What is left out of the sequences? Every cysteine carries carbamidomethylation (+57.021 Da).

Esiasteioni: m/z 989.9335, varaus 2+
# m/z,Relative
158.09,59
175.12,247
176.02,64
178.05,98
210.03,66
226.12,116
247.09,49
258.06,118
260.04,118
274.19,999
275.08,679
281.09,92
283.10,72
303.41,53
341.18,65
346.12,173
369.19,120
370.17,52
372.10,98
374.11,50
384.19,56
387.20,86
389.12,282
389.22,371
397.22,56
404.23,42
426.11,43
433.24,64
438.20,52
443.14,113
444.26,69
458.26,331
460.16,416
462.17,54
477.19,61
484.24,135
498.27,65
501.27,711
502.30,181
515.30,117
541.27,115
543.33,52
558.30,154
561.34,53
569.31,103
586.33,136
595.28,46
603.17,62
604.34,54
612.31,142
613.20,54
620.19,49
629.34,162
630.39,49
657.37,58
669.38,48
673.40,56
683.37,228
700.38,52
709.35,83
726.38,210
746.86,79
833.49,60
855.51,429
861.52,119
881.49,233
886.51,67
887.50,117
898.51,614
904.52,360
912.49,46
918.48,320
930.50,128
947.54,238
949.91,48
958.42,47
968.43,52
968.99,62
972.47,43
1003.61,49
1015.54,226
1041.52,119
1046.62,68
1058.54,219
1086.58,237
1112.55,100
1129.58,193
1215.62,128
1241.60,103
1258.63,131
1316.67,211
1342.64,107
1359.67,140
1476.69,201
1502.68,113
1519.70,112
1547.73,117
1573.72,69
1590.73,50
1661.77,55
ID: NCNACTEACPQK[+43.0058]IDVR
P(correct): 0.90
Modifications: carbamylation on K12
Chemical formula: C76H127N27O29S3
Mass error: +3.5 ppm
Bond coverage: 13 of 15
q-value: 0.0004
Protein's organism: Candidatus Nitrospira
Annotated peaks: 158.09 [y_1-NH3+] | 175.12 [y_1+] | 226.12 [internal PQ] | 247.09 [a_2+] | 258.06 [b_2-NH3+] | 274.19 [y_2+] | 275.08 [b_2+] | 346.12 [internal CNA] | 372.10 [b_3-NH3+] | 389.12 [b_3+] | 389.22 [y_3+] | 397.22 [internal PQK[+43.0058]] | 443.14 [b_4-NH3+] | 460.16 [b_4+] | 462.17 [internal ACTE] | 502.30 [y_4+] | 603.17 [b_5-NH3+] | 620.19 [b_5+] | 673.40 [y_5+] | 881.49 [y_7-NH3+] | 898.51 [y_7+] | 1041.52 [y_8-NH3+] | 1058.54 [y_8+] | 1112.55 [y_9-NH3+] | 1129.58 [y_9+] | 1241.60 [y_10-NH3+] | 1258.63 [y_10+] | 1342.64 [y_11-NH3+] | 1359.67 [y_11+] | 1502.68 [y_12-NH3+] | 1519.70 [y_12+] | 1573.72 [y_13-NH3+] | 1590.73 [y_13+]

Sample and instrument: Material from Candidatus Nitrospira inopinata was analysed. Proteins were digested with trypsin. Instrument: Q Exactive HF; fragmentation: HCD.